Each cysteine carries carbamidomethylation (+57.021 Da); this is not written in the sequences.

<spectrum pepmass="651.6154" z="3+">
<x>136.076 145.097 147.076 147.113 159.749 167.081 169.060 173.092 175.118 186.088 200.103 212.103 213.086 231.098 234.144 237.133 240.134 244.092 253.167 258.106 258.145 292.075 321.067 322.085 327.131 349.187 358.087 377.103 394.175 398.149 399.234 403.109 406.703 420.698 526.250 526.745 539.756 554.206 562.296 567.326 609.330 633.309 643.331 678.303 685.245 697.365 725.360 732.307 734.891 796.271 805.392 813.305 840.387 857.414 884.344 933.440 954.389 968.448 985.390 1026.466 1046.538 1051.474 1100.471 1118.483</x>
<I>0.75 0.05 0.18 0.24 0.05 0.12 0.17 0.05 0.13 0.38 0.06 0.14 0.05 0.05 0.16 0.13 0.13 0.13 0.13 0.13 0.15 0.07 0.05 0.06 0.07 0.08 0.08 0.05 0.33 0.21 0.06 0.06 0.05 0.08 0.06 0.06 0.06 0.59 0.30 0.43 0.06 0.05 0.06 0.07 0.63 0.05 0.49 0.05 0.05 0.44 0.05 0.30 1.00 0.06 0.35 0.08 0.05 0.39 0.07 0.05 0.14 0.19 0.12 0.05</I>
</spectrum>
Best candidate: LREYYDQTAQMCCSK (near certain)
Modified residues: only the fixed ones
Calculated monoisotopic mass: 1951.8227 Da
Mass error: +0.9 ppm
Bonds covered: 12 of 14
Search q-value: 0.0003
Observed mass: 1951.824 Da
Stretches of unproven order: L1-E3
Fragment annotation: y_1 (147.113) | y_2 (234.144) | y_3 (394.175) | y_4 (554.206) | y_5 (685.245) | y_6 (813.305) | y_7 (884.344) | y_8 (985.390) | b_3 (399.234) | b_4 (562.296) | b_5 (725.360) | b_6 (840.387) | b_6(2+) (420.698) | b_7 (968.448) | y_6-NH3 (796.271) | y_6-H2O(2+) (398.149) | b_2-NH3 (253.167) | b_8-H2O (1051.474) | b_8-H2O(2+) (526.250) | a_5 (697.365) | int. TA-CO (145.097) | int. TA (173.092) | int. AQ (200.103) | int. DQ (244.092) | int. CC (321.067) | int. YY (327.131) | Y immonium (136.076)

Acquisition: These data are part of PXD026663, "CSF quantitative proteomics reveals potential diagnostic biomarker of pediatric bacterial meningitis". In terms of species, the sample is from Homo sapiens. The sample: material: cerebrospinal fluid. Enzyme: trypsin. Acquisition instrument: Q Exactive. Where isotope peaks gave a fragment's charge, it was converted to its singly charged m/z.